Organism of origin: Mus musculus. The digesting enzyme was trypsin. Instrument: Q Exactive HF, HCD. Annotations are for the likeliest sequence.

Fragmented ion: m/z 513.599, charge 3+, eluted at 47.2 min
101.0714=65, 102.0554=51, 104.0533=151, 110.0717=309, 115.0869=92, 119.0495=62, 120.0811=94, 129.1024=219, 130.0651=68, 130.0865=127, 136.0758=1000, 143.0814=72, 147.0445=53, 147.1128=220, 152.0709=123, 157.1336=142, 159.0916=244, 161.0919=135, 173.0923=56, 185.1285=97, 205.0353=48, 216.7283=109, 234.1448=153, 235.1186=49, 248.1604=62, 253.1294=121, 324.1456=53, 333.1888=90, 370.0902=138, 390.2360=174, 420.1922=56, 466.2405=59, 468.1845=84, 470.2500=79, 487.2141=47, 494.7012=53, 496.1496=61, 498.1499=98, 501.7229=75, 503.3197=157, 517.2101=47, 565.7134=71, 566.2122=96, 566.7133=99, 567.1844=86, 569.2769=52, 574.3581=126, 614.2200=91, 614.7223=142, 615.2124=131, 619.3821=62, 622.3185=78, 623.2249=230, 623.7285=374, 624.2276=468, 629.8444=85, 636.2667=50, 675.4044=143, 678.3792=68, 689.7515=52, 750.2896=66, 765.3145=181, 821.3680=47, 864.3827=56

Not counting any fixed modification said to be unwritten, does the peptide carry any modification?
None.

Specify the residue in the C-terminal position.
K (lysine).

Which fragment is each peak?
mz,ion
147.1128,y1
234.1448,y2
390.2360,y4
503.3197,y5
574.3581,y6
675.4044,y7
468.1845,b4
636.2667,b6
765.3145,b7
864.3827,b8
129.1024,y1-H2O
130.0865,y1-NH3
102.0554,imm. E
110.0717,imm. H

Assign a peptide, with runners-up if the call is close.
1) DNTHPAEVTALGVSK, 99%

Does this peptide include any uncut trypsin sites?
Zero missed sites.

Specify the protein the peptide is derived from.
WD repeat and FYVE domain-containing protein 3 (Wdfy3, Q6VNB8), residues 3388 to 3402.